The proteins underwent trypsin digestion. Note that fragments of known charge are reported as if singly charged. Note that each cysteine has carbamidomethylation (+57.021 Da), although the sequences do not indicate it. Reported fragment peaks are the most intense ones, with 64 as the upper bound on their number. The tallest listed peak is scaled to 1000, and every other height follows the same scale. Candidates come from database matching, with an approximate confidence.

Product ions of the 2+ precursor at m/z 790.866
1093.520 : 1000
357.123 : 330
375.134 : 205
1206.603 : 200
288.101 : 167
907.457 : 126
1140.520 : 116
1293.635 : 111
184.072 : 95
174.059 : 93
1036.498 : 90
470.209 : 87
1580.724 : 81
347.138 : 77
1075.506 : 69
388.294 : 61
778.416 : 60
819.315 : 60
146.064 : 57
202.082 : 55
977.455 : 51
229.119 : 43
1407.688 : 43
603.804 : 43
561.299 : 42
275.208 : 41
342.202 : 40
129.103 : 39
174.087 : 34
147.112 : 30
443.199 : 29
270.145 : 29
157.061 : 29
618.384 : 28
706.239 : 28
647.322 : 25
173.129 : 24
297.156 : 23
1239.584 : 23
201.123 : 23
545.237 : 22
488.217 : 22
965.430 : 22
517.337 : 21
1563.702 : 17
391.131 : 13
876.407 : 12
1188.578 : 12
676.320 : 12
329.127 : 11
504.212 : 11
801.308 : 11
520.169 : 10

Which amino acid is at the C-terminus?
K (lysine).

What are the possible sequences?
[Acetyl]-MNSIGEECTELKK, 99%

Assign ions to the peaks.
147.112 [y1] | 275.208 [y2] | 388.294 [y3] | 517.337 [y4] | 618.384 [y5] | 778.416 [y6] | 907.457 [y7] | 1036.498 [y8] | 1093.520 [y9] | 1206.603 [y10] | 603.804 [y10++] | 1293.635 [y11] | 647.322 [y11++] | 1407.688 [y12] | 174.059 [b1] | 288.101 [b2] | 375.134 [b3] | 488.217 [b4] | 545.237 [b5] | 129.103 [y1-H2O] | 1075.506 [y9-H2O] | 357.123 [b3-H2O] | 470.209 [b4-H2O] | 146.064 [a1] | 347.138 [a3] | 1580.724 [precursor] | 173.129 [internal SI-CO] | 174.087 [internal NS-CO] | 184.072 [internal NS-H2O] | 201.123 [internal SI] | 202.082 [internal NS] | 391.131 [internal ECT] | 504.212 [internal CTEL] | 520.169 [internal EECT]

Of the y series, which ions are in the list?
y1, y2, y3, y4, y5, y6, y7, y8, y9, y10, y11 and y12.

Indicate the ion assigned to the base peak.
The m/z 1093.520 peak is y9, meaning the last 9 residues (GEECTELKK), charge 1+.